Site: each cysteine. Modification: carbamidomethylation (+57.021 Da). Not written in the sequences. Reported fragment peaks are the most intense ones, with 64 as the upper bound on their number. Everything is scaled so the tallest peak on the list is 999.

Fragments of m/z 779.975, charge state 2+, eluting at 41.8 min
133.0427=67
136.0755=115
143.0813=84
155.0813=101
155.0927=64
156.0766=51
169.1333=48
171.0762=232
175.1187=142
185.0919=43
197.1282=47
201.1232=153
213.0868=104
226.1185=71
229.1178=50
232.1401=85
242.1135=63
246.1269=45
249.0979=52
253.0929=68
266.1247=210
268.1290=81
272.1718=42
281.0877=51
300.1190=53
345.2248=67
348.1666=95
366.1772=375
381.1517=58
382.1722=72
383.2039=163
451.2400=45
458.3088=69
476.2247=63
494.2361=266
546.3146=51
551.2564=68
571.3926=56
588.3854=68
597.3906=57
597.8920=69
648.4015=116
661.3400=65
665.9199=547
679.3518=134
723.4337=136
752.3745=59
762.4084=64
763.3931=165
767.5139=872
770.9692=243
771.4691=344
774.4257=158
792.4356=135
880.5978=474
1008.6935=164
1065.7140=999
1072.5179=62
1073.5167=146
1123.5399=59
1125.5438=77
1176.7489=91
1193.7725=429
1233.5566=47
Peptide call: IDHQGKLPVLLLGR - 99%
PTMs: none | Molecular formula: C71H123N21O18 | Theoretical neutral mass: 1557.9355 Da | Explained intensity: 74% | Bonds covered: 12 of 13 | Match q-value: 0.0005 | Measured neutral mass: 1557.935 Da | Order taken from the database: P8-V9
Peak annotations: y1+ = 175.1187, y2+ = 232.1401, y3+ = 345.2248, y4+ = 458.3088, y5+ = 571.3926, y7+ = 767.5139, y8+ = 880.5978, y9+ = 1008.6935, y10+ = 1065.7140, y11+ = 1193.7725, y11++ = 597.3906, y12++ = 665.9199, y13++ = 723.4337, b2+ = 229.1178, b3+ = 366.1772, b4+ = 494.2361, b5+ = 551.2564, b6+ = 679.3518, b7+ = 792.4356, y11-NH3+ = 1176.7489, b3-H2O+ = 348.1666, b4-H2O+ = 476.2247, b6-H2O+ = 661.3400, b7-H2O+ = 774.4257, a2+ = 201.1232, precursor-H2O++ = 770.9692, precursor-NH3++ = 771.4691, int PV-CO = 169.1333, int PV = 197.1282, int DH = 253.0929, int HQ = 266.1247, int DHQ = 381.1517, int HQGK = 451.2400, y11++ M+1 = 597.8920

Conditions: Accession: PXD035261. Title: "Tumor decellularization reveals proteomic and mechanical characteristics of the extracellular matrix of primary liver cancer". organism=Homo sapiens. Proteins were subjected to digestion with trypsin. How were the spectra acquired? On Orbitrap Fusion Lumos, using HCD.